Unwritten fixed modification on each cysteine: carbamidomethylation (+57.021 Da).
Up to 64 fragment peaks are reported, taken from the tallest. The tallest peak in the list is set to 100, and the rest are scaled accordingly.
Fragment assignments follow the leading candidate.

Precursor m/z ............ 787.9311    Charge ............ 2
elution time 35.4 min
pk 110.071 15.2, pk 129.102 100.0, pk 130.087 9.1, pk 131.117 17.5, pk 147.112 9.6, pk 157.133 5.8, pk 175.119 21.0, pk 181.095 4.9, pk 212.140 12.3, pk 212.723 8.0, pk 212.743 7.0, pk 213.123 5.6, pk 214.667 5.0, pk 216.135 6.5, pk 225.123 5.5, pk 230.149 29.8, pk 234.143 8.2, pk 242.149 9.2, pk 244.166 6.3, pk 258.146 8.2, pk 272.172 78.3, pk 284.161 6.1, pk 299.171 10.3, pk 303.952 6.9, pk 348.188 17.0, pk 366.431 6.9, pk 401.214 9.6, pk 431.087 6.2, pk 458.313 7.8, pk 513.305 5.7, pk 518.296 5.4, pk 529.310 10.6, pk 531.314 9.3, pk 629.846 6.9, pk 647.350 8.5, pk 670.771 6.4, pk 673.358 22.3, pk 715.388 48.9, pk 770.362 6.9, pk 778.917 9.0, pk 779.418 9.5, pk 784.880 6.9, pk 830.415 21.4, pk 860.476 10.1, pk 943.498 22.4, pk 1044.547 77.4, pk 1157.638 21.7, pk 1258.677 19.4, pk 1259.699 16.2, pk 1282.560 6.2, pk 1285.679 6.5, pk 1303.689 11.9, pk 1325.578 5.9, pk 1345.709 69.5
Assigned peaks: y2 272.172, y8 1044.547, y11 1345.709, y5 715.388, b2 230.149, y7 943.498, y11^2 673.358, y9 1157.638, y6 830.415, y1 175.119, y10 1258.677, b2-H2O 212.140, b11 1303.689, y4 529.310, b3-H2O 299.171, b8 860.476, y3 401.214, precursor-NH3^2 779.418, b5 531.314, internal-KE 258.146, y10^2 629.846, b11-H2O 1285.679, internal-KS 216.135, b5-H2O 513.305, b2-NH3 213.123
Interpretation: TKSTITLDWKEPR
Confidence in the match: 99%
Other possibilities: -
Modifications: none | Molecular formula: C70H115N19O22 | Precursor error: +0.8 ppm | Cleavages seen: 11 of 12 | Organism: Mus musculus | Order not shown by the fragments: T1-K2

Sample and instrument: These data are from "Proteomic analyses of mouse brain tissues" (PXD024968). The sample was prepared from Mus musculus. The study examines brain proteome changes in a creatine transporter (Slc6a8) knockout mouse model of creatine transporter deficiency and the effect of intranasal dodecyl creatine ester treatment. Label-free proteomics was done on cortex, hippocampus, cerebellum, brain stem and muscle from wild-type, vehicle-treated knockout and treated knockout mice (8 per group). This run set holds vehicle-treated knockout and wild-type mice. The peptides result from digestion with trypsin. Instrument: Q Exactive HF, HCD.